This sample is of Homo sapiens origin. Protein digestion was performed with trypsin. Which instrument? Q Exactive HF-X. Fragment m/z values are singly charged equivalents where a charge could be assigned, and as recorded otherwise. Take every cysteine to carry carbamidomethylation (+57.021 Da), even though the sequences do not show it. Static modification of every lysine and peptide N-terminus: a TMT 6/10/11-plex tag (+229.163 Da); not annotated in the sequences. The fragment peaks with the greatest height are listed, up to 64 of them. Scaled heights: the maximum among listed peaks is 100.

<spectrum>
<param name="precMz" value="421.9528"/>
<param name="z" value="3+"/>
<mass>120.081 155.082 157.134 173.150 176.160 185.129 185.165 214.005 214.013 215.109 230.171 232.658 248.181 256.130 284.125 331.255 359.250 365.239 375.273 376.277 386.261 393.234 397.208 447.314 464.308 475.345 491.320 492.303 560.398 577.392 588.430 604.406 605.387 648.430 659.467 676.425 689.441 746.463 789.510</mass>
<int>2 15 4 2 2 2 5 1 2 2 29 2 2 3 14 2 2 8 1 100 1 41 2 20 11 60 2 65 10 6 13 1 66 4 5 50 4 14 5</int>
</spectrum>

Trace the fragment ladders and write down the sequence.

For the precursor at m/z 421.9528 in charge state 3+, the neutral mass is 1262.837 Da.

Reading the y ions from the C-terminus, with water plus a proton (19.018) as the start:
y1 376.277: +357.259 = K(+229.16)
y2 475.345: +99.068 = V
y3 588.430: +113.085 = L/I
y4 659.467: +71.037 = A
From the final y ion to the whole peptide (MH+): 604.38 = a gap that this step does not resolve

b fragments, read from the N-terminus, starting with one proton (1.007):
b1 393.234: +392.227 = Y with the terminal +229.16
b2 492.303: +99.069 = V
b3 605.387: +113.084 = L/I
b4 676.425: +71.038 = A
b5 789.510: +113.085 = L/I
Step from the final b ion to the whole peptide (MH+ - H2O): 456.32 = tentatively K(+229.16) + V, order unknown

Match: YVLALVK, calculated mass 1262.837 Da. These steps cannot tell L from I.

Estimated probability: 99%
Fragment ions: int(LA-28) = 157.134, int(LA) = 185.129, cleaved tag = 230.171, y1-17 = 359.250, a1 = 365.239, y1 = 376.277, b1 = 393.234, a2 = 464.308, y2 = 475.345, b2 = 492.303, a3 = 577.392, y3 = 588.430, b3 = 605.387, a4 = 648.430, y4 = 659.467, b4 = 676.425, b5 = 789.510